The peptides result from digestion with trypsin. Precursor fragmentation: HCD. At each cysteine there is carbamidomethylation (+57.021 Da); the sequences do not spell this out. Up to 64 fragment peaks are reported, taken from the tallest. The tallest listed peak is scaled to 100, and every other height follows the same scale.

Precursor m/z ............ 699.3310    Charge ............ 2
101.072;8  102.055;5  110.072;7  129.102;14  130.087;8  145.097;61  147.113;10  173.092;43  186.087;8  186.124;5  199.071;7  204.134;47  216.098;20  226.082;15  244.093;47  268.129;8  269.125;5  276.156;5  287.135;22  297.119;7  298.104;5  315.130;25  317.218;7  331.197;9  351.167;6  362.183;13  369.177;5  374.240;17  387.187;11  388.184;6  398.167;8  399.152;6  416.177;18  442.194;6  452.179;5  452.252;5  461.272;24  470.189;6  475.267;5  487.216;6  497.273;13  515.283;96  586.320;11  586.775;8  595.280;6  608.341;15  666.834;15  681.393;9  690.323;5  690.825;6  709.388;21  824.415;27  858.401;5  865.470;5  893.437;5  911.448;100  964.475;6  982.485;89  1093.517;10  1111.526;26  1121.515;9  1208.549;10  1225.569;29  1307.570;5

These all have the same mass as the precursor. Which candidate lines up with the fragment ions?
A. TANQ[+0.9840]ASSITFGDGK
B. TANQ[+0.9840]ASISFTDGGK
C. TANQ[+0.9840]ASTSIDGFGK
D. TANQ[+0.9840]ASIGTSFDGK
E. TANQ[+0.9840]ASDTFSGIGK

Final answer: E, TANQ[+0.9840]ASDTFSGIGK. Matched b and y ions: 11 for A, 11 for B, 12 for C, 11 for D and 16 for E.

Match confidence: 99%
Ions assigned:
129.102 y1-H2O+
130.087 y1-NH3+
145.097 a2+
147.113 y1+
173.092 b2+
186.087 int(AN)
186.124 y2-H2O+
204.134 y2+
216.098 int(NQ[+0.9840]-CO)
244.093 int(NQ[+0.9840])
269.125 b3-H2O+
287.135 b3+
315.130 int(ANQ[+0.9840])
317.218 y3+
374.240 y4+
388.184 a4+
398.167 b4-H2O+
399.152 b4-NH3+
416.177 b4+
461.272 y5+
470.189 b5-NH3+
487.216 b5+
608.341 y6+
690.323 precursor-H2O++
690.825 precursor-NH3++
709.388 y7+
824.415 y8+
893.437 y9-H2O+
911.448 y9+
964.475 y10-H2O+
982.485 y10+
1093.517 y11-H2O+
1111.526 y11+
1208.549 y12-NH3+
1225.569 y12+